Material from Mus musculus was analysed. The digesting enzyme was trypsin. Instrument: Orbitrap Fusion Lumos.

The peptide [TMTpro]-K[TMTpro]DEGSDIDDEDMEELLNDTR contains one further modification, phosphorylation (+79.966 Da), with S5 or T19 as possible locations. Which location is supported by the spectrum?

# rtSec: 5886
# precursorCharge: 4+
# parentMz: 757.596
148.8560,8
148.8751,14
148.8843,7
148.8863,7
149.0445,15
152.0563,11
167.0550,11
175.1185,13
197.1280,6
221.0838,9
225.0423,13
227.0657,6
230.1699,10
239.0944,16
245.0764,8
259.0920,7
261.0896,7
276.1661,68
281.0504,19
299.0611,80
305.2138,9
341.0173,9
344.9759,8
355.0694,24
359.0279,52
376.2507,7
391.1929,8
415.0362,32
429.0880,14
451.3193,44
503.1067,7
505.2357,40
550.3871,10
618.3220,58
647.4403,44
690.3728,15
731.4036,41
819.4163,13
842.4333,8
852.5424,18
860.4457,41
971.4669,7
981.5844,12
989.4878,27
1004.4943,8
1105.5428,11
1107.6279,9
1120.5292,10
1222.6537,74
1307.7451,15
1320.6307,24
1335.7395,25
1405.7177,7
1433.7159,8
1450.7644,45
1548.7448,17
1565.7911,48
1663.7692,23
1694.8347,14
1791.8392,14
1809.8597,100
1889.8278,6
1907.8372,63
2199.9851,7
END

Answer: S5 ([TMTpro]-K[TMTpro]DEGS[Phospho]DIDDEDMEELLNDTR). Checked against y2 at 276.1661, y5 at 618.3220 and b11 at 1907.8372: S5 fits, no fit for T19.

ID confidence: 99%
What each peak is:
- 175.1185: y1
- 227.0657: internal-DE-18
- 245.0764: internal-DE
- 259.0920: internal-EE
- 261.0896: internal-ME
- 276.1661: y2
- 305.2138: intact tag
- 391.1929: y3
- 505.2357: y4
- 618.3220: y5
- 731.4036: y6
- 842.4333: y7-18
- 852.5424: b2
- 860.4457: y7
- 981.5844: b3
- 989.4878: y8
- 1107.6279: b5-98
- 1120.5292: y9
- 1222.6537: b6-98
- 1320.6307: b6
- 1335.7395: b7-98
- 1405.7177: a7
- 1433.7159: b7
- 1450.7644: b8-98
- 1548.7448: b8
- 1565.7911: b9-98
- 1663.7692: b9
- 1694.8347: b10-98
- 1809.8597: b11-98
- 1889.8278: b11-18
- 1907.8372: b11